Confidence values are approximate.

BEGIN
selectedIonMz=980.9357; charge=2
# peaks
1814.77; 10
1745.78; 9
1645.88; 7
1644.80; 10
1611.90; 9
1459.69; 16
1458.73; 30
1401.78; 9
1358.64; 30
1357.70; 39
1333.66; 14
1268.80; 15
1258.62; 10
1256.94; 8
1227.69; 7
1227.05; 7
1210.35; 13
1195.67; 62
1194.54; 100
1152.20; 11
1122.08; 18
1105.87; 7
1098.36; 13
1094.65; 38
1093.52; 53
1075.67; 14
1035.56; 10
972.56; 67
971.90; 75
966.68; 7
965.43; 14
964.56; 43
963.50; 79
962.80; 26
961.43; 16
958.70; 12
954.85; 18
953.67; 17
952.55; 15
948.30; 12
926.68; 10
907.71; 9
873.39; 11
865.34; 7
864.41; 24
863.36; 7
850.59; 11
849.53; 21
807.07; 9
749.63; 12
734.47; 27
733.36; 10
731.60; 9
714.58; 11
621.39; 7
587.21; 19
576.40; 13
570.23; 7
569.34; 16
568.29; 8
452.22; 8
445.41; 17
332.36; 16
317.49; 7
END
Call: QSTWTYTEDDGTMLGQK - 99%
Modified residues: none
Monoisotopic mass: 1959.8520 Da
Mass error: +2.5 ppm
Bond coverage: 13 of 16
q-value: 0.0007
Residues the ladder does not order: Q1-S2, G11-T12, G15-Q16
Ion assignments: 332.36: y3, 445.41: y4, 576.40: y5, 734.47: y7, 849.53: y8, 964.56: y9, 1093.52: y10, 1194.54: y11, 1357.70: y12, 1458.73: y13, 1644.80: y14, 1745.78: y15, 873.39: y15^2+, 1227.69: b10, 1814.77: b16, 587.21: b5-NH3, 971.90: p-H2O^2+, 850.59: y8 M+1, 965.43: y9 M+1, 1094.65: y10 M+1, 1195.67: y11 M+1, 1358.64: y12 M+1, 1459.69: y13 M+1, 1645.88: y14 M+1

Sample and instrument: The study covers Bathymodiolus thermophilus and Bathymodiolus azoricus. The sample: material: gill tissue. The enzyme used for digestion was trypsin. Low-resolution MS/MS; allow 0.5 m/z on fragment masses.